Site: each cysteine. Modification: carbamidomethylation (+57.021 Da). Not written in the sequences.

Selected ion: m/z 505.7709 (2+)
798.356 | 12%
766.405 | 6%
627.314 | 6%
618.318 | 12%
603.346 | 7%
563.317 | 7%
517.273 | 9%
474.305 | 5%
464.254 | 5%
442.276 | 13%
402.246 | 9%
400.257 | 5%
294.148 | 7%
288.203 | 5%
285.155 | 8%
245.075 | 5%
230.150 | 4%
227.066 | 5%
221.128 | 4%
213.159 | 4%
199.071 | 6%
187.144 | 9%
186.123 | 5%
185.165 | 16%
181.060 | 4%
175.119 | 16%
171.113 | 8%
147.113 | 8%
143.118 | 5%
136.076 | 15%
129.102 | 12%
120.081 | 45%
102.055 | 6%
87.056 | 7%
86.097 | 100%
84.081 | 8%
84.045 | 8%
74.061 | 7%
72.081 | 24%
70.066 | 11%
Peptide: IGNVYGIM[+15.9949]K
Chance of being right: 0.99
Other contenders: nothing close
Modifications: oxidation on M8
Elemental formula: C45H75N11O13S
Monoisotopic mass: 1009.5267 Da
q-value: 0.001
Neutral mass: 1009.527 Da
Ion assignments: 72.081 = immonium V, 84.081 = immonium K-NH3, 86.097 = immonium L/I, 87.056 = immonium N, 129.102 = y1-H2O, 136.076 = immonium Y, 143.118 = a2, 147.113 = y1, 171.113 = b2, 230.150 = y2-CH4SO, 285.155 = b3, 294.148 = y2, 400.257 = y4-CH4SO, 464.254 = y4, 563.317 = y5-CH4SO, 627.314 = y5

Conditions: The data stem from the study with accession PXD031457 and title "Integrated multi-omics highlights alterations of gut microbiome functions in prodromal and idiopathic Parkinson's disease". Multi-omics study (metagenomics, metatranscriptomics, metabolomics and metaproteomics) of fecal microbiomes from people with Parkinson's disease, people with idiopathic REM sleep behaviour disorder (a prodrome of Parkinson's disease) and healthy controls. These runs are label-free metaproteomics of stool samples, aimed at functional differences of the gut microbiome between the groups. The sample: organism: human gut metagenome; material: feces. Enzyme used for proteolysis: trypsin. The instrument used was Q Exactive HF.